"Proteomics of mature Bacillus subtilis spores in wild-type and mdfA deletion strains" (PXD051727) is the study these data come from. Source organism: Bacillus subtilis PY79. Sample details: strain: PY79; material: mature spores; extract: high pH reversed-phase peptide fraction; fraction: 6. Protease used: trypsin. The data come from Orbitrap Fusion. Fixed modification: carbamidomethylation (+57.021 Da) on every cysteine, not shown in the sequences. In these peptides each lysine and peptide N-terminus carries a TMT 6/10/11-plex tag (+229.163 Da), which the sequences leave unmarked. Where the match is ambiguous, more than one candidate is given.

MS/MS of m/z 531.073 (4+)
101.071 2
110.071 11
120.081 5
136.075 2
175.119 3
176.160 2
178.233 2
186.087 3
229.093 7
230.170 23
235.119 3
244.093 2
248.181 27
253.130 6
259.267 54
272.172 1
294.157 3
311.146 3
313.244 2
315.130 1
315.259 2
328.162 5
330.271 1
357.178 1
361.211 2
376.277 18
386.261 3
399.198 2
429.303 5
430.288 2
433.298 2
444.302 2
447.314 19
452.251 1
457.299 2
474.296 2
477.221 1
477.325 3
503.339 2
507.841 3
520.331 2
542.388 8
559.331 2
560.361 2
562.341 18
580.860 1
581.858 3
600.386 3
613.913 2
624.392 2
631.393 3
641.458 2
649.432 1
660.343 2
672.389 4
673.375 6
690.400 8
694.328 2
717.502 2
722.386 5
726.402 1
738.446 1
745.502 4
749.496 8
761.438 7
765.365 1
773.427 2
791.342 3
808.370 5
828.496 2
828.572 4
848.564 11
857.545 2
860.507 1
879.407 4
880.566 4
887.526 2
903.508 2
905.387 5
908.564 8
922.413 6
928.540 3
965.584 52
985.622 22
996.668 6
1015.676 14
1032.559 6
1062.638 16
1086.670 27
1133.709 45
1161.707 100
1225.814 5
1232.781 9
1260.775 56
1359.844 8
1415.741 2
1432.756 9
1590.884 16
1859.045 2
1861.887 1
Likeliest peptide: KSAYGPVVVAQN[Deamidated]AK at M+1 [90%]
Monoisotopic mass: 2119.2610 Da; Bonds covered: 11 of 13; From protein: Pyruvate kinase (pyk, P80885); Neutral mass: 2120.263 Da (M+1 peak); Order not shown by the fragments: K1-A3
Peak labels: 376.277 (y_1); 447.314 (y_2); 562.341 (y_3); 690.400 (y_4); 761.438 (y_5); 860.507 (y_6); 745.502 (b_3); 908.564 (b_4); 965.584 (b_5); 1062.638 (b_6); 1161.707 (b_7); 1260.775 (b_8); 1359.844 (b_9); 429.303 (y_2-H2O); 430.288 (y_2-NH3); 672.389 (y_4-H2O); 673.375 (y_4-NH3); 474.296 (b_5-H2O++); 717.502 (a_3); 880.566 (a_4); 1133.709 (a_7); 1232.781 (a_8); 244.093 (internal-QN[Deamidated]); 315.130 (internal-AQN[Deamidated]); 101.071 (imm. Q); 136.075 (imm. Y); 230.170 (whole tag)